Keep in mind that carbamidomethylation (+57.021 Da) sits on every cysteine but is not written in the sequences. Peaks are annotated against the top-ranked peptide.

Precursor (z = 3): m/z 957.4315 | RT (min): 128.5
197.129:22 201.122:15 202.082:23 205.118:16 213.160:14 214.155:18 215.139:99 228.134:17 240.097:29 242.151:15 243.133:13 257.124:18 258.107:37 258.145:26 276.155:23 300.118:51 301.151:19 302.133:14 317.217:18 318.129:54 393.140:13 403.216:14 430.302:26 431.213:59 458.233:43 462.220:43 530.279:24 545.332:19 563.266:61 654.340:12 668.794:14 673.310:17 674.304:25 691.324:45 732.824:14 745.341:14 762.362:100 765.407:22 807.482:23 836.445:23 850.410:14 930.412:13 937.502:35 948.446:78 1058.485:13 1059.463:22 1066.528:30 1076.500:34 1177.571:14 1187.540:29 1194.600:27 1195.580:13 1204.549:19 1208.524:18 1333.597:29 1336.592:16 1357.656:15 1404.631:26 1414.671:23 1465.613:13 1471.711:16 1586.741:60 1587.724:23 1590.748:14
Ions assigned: 213.160 [int LV], 215.139 [int EL-CO], 240.097 [int QE-H2O], 243.133 [int EL], 257.124 [int QQ], 258.107 [int QE], 258.145 [y2-H2O], 276.155 [y2], 300.118 [b3-H2O], 301.151 [int AQT], 318.129 [b3], 403.216 [a4], 431.213 [b4], 462.220 [y4], 530.279 [b5], 563.266 [y5], 673.310 [y6-H2O], 674.304 [y6-NH3], 691.324 [y6], 745.341 [y7-NH3], 762.362 [y7], 948.446 [y8], 1058.485 [y9-H2O], 1059.463 [y9-NH3], 1076.500 [y9], 1187.540 [y10-NH3], 1204.549 [y10], 1333.597 [y11], 1404.631 [y12]
Sequence: TSELVYNQESEWAEQQWAQTGEEK, confident
PTMs: none
Precursor error: +1.7 ppm
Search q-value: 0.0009
Taxon: Caenorhabditis elegans
Measured neutral mass: 2869.273 Da

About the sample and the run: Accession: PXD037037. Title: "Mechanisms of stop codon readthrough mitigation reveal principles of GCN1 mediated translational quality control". Species listed for the study: Caenorhabditis elegans and Homo sapiens. Cleavage enzyme: trypsin. Tandem mass spectra were obtained on Q Exactive HF by means of HCD fragmentation.